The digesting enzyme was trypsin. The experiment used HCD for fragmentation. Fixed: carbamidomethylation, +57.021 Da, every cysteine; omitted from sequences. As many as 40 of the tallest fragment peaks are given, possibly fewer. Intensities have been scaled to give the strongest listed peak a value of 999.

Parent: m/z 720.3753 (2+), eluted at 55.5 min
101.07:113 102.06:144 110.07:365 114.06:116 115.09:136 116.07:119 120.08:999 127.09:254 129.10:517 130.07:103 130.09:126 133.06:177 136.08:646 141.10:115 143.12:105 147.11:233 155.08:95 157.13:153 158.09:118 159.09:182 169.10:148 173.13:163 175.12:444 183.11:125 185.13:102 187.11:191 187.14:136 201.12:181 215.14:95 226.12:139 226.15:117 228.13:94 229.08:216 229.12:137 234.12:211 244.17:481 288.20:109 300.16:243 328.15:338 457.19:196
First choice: (+42.01)-ADVEVDAAAAAGIPK (confidence 0.90)
Modifications: acetylation on the N-terminus; Elemental formula: C62H102N16O23; Share of listed intensity explained: 31%; Bond coverage: 6 of 14; Stretches of unproven order: V5-I13
Fragment ions: imm E 102.06, b1 114.06, y1-H2O 129.10, y1-NH3 130.09, y1 147.11, y2-H2O 226.15, b2 229.08, y2 244.17, a3 300.16, b3 328.15, b4 457.19